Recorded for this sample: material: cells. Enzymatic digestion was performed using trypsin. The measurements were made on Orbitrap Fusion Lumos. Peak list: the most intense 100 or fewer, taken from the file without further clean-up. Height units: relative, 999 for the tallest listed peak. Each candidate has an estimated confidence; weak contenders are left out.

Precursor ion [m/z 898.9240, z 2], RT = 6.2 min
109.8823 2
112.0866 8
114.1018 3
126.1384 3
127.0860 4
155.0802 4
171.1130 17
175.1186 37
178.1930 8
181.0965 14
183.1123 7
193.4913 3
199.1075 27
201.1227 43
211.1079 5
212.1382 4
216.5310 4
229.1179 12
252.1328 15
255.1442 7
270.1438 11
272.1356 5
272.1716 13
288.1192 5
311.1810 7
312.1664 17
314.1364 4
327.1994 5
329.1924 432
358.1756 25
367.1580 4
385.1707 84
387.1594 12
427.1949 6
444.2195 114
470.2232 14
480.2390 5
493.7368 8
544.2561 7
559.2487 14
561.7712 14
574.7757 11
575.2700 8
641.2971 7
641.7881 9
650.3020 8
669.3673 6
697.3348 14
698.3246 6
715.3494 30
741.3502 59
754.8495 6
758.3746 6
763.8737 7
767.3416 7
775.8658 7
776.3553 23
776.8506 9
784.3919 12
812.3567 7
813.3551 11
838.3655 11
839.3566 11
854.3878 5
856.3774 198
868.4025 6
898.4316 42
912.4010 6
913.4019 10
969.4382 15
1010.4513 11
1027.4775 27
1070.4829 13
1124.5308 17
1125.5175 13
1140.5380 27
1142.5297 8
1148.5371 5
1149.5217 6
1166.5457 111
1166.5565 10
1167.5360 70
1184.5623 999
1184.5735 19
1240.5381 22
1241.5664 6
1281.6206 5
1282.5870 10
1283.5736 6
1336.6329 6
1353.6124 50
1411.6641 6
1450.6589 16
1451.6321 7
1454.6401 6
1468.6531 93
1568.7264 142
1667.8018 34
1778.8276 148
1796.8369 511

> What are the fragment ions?
112.0866 -> imm R-NH3, 127.0860 -> internal-GP-CO, 155.0802 -> internal-GP, 171.1130 -> internal-PT-CO, 175.1186 -> y1, 181.0965 -> internal-PT-H2O, 199.1075 -> internal-PT, 201.1227 -> a2, 211.1079 -> b2-H2O, 229.1179 -> b2, 252.1328 -> internal-PTA-H2O, 255.1442 -> y2-NH3, 270.1438 -> internal-PTA, 272.1356 -> internal-DR, 272.1716 -> y2, 288.1192 -> internal-TAD, 311.1810 -> y3-H2O, 312.1664 -> y3-NH3, 314.1364 -> internal-DPT, 329.1924 -> y3, 385.1707 -> internal-PTAD, 387.1594 -> internal-DRD, 427.1949 -> y4-NH3, 444.2195 -> y4, 470.2232 -> internal-PTGVD, 493.7368 -> y9++, 544.2561 -> y10++, 559.2487 -> y5, 641.2971 -> y12-H2O++, 641.7881 -> y12-NH3++, 650.3020 -> y12++, 697.3348 -> y6-H2O, 698.3246 -> y6-NH3, 715.3494 -> y6, 775.8658 -> y15-H2O++, 776.3553 -> y15-NH3++, 776.8506 -> y15-NH3++ M+1, 812.3567 -> y7-H2O, 813.3551 -> y7-NH3, 868.4025 -> b9, 969.4382 -> y9-NH3, 1070.4829 -> y10-NH3, 1166.5457 -> y11-H2O, 1184.5623 -> y11, 1451.6321 -> b14-NH3, 1454.6401 -> y14-NH3, 1468.6531 -> b14, 1568.7264 -> y15, 1667.8018 -> y16, 1796.8369 -> precursor

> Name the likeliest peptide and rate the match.
EVPTADPTGVDRDDGPR
Probability correct: 99%